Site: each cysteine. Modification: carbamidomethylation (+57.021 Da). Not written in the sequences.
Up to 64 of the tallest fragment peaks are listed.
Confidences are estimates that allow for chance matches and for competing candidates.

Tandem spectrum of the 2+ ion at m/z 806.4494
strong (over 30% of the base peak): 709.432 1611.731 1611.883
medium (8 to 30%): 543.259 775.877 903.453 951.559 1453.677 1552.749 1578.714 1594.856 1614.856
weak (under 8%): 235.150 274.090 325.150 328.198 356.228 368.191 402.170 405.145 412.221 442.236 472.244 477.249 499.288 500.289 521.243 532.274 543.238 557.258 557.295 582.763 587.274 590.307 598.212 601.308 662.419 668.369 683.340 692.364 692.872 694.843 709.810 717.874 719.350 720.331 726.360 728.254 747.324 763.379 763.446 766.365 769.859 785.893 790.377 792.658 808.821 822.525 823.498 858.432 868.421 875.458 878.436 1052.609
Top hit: LGGANFTEIPINRPI
Reliability: 0.70
Ions assigned: b(6)-NH3 at 543.26, b(13)²⁺ at 692.36, y(12)²⁺ at 692.87, y(6) at 709.43, b(8) at 790.38, y(7) at 822.53, a(9) at 875.46, b(9) at 903.45, y(8) at 951.56, y(9) at 1052.61, p at 1611.88

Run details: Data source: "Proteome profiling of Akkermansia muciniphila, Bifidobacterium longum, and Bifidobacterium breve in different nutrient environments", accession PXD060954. organism=Akkermansia muciniphila ATCC BAA-835. The peptides result from digestion with trypsin. The instrument was timsTOF Pro.